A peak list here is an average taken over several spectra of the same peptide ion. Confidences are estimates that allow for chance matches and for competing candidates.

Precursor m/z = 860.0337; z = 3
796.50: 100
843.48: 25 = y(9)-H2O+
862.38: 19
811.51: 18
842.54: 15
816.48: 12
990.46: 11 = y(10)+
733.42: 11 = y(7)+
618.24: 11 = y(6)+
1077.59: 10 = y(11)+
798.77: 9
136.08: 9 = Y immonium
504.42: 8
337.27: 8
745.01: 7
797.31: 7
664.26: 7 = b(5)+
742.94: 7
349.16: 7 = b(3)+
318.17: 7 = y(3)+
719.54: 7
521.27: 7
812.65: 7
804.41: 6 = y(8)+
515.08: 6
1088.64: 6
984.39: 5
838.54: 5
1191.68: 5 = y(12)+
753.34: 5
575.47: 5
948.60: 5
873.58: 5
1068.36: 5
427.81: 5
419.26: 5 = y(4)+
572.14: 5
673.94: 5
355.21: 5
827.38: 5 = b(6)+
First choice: YGQWEYNFQGNNSEGADAQTGNK [99%]
Modified residues: none
Theoretical neutral mass: 2577.0793 Da
Cleavages seen: 11 of 22
Source protein: Outer membrane porin F (ompF, P02931)
Residues: 80-102

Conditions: The biological material was derived from Escherichia coli. Precursors were fragmented using HCD. Fragment masses are of low resolution, good to about 0.5 m/z.